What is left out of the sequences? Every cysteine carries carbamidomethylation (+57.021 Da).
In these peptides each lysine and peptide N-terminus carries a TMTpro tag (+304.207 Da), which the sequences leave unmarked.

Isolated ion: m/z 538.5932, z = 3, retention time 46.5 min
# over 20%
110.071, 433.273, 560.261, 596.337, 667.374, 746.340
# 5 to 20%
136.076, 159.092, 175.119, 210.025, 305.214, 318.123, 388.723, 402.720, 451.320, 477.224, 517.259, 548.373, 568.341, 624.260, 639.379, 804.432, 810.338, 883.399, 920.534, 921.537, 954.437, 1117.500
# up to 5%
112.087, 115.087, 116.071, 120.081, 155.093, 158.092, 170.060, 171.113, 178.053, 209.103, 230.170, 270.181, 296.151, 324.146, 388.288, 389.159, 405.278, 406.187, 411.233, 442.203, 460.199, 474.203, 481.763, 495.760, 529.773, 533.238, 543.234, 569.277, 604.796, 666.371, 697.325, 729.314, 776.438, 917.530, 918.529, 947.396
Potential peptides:
1. QYAHWM[+15.9949]AACR: firm, 99%
Modified residues: oxidation on M6
Calculated mass: 1612.7563 Da
Error: +0.9 ppm
Matched intensity: 83%
Taxon: Mus musculus
Neutral mass: 1612.758 Da
Ion assignments: immonium H at 110.071; immonium R-NH3 at 112.087; immonium Y at 136.076; y1-NH3 at 158.092; immonium W at 159.092; y1 at 175.119; int. AH at 209.103; int. HW-CO at 296.151; whole tag at 305.214; y2-NH3 at 318.123; int. HW at 324.146; y3-NH3 at 389.159; b4++ at 402.720; a1 at 405.278; y3 at 406.187; b1 at 433.273; y7-CH4SO++ at 442.203; y4-NH3 at 460.199; y7++ at 474.203; y4 at 477.224; b5++ at 495.760; prec-CH4SO+++ at 517.259; y5-CH4SO at 560.261; a2 at 568.341; b6++ at 569.277; b2 at 596.337; b7++ at 604.796; y5 at 624.260; a3 at 639.379; b3 at 667.374; y6-CH4SO at 746.340; a4 at 776.438; b4 at 804.432; y6 at 810.338; y7-CH4SO at 883.399; y7 at 947.396; y8-CH4SO at 954.437; y9-CH4SO at 1117.500

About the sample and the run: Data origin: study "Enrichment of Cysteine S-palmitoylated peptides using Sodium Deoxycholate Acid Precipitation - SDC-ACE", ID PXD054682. Species in the dataset: Acyrthosiphon pisum and Mus musculus. The study introduces SDC-ACE, an enrichment method for S-palmitoylated peptides based on their co-precipitation with sodium deoxycholate under acidic conditions. It is applied to mouse brain, to six mouse tissues compared by TMTpro labelling, and to brains of diabetic db/db mice versus wild type. Experimental condition: material: tissue membrane protein fraction (pooled TMT mix of six tissues); tmt channels: kidney, heart, brain, liver, brown adipose tissue, white adipose tissue (2 replicates each), tissue mixture; extract: SDC-ACE enriched de-palmitoylated peptides; method: TMTpro labelling, high pH RP fractionation, Orbitrap Exploris 480, HCD; fraction: high pH fraction 05. Digested with trypsin. MS/MS fragmentation: HCD.